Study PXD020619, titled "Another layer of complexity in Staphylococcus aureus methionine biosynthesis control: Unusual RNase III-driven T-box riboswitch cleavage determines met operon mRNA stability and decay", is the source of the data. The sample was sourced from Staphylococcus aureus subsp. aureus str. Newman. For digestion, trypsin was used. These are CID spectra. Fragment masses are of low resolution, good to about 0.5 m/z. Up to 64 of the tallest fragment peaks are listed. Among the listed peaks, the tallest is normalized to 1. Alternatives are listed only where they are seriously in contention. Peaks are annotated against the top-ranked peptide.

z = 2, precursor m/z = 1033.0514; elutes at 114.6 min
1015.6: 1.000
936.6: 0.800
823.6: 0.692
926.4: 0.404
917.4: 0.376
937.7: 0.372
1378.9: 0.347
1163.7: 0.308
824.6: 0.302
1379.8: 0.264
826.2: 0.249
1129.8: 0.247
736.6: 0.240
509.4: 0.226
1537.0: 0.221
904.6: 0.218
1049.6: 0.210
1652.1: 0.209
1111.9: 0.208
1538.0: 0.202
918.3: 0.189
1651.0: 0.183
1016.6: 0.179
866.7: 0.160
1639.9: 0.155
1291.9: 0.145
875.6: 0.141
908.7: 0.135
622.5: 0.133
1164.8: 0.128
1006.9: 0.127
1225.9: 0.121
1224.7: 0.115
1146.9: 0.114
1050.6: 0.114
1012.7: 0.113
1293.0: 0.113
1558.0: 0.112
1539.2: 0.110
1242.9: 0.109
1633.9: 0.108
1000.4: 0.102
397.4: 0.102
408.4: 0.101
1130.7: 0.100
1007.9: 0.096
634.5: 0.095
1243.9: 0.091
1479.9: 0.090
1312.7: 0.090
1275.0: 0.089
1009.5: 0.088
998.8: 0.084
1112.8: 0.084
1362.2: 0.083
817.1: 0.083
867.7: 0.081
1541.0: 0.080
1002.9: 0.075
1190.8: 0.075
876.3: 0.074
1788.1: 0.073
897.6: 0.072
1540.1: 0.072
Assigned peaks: 408.4 is y3 +FNK | 509.4 is y4 +T | 622.5 is y5 +L | 736.6 is y6 +N | 823.6 is y7 +S | 936.6 is y8 +L | 1049.6 is y9 +I | 1163.7 is y10 +N | 1291.9 is y11 +Q | 1378.9 is y12 +S | 1479.9 is y13 +T | 1537.0 is y14 +G | 1651.0 is y15 +N | 826.2 is y15^2+ | 875.6 is y16^2+ +V | 926.4 is y17^2+ +T | 1129.8 is b11 | 1242.9 is b12 +L | 1633.9 is y15-NH3 | 917.4 is y17-H2O^2+ | 397.4 is b4-H2O | 1224.7 is b12-H2O | 1225.9 is b12-NH3 | 1312.7 is b13-NH3 | 1639.9 is b16-H2O | 1788.1 is b17-NH3 | 824.6 is y7 isotope | 937.7 is y8 isotope | 1050.6 is y9 isotope | 1130.7 is b11 isotope | 1164.8 is y10 isotope | 1243.9 is b12 isotope | 1293.0 is y11 isotope | 1379.8 is y12 isotope | 1538.0 is y14 isotope | 1652.1 is y15 isotope
Candidate sequences:
1. TITVNGTSQNILSNLTFNK (99%)
Modified residues: none; Chemical formula: C89H149N25O31; Theoretical neutral mass: 2064.0851 Da; Precursor mass error: +1.5 ppm; Matched intensity: 66%; Bonds covered: 15 of 18; Source protein: 65 kDa membrane protein (NWMN_1872, A6QIG2); Protein positions: 165-183; Protein's organism: Staphylococcus aureus; Observed mass: 2064.088 Da; Peptide ends: one end was not made by the enzyme